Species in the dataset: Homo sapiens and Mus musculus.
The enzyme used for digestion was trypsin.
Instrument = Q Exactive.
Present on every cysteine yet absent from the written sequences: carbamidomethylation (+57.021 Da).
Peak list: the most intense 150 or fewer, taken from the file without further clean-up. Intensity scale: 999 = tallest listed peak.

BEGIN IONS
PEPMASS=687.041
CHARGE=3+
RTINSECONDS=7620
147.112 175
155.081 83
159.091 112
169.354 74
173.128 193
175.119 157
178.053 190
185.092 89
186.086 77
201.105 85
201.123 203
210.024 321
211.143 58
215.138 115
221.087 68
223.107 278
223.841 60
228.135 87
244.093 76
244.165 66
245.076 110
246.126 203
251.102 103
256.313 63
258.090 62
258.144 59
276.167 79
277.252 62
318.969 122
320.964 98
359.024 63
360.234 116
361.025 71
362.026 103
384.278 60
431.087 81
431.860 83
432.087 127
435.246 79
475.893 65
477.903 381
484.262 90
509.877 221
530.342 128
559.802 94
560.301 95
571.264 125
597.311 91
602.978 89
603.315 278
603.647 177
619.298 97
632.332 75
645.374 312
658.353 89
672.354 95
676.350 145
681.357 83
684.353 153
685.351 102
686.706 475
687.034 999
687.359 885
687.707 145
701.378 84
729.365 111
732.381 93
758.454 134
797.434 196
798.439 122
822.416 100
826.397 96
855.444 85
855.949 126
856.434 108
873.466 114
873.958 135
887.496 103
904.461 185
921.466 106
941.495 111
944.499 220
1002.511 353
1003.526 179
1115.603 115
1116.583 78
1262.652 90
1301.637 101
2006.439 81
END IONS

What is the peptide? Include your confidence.
KNAPCILFIDEIDAVGRK [99%]

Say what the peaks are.
m/z 147.11: y1
m/z 228.14: int AVG
m/z 360.23: y3
m/z 435.25: y8-H2O(2+)
m/z 530.34: y5
m/z 571.26: b5
m/z 645.37: y6
m/z 681.36: prec-NH3(3+)
m/z 684.35: b6
m/z 685.35: b6 13C
m/z 687.03: prec(3+)
m/z 758.45: y7
m/z 797.43: b7
m/z 798.44: b7 13C
m/z 873.47: y15(2+)
m/z 887.50: y8
m/z 944.50: b8
m/z 1002.51: y9
m/z 1115.60: y10
m/z 1262.65: y11
m/z 1301.64: b11

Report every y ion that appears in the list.
y1, y3, y5, y6, y7, y8, y9, y10, y11 and y15.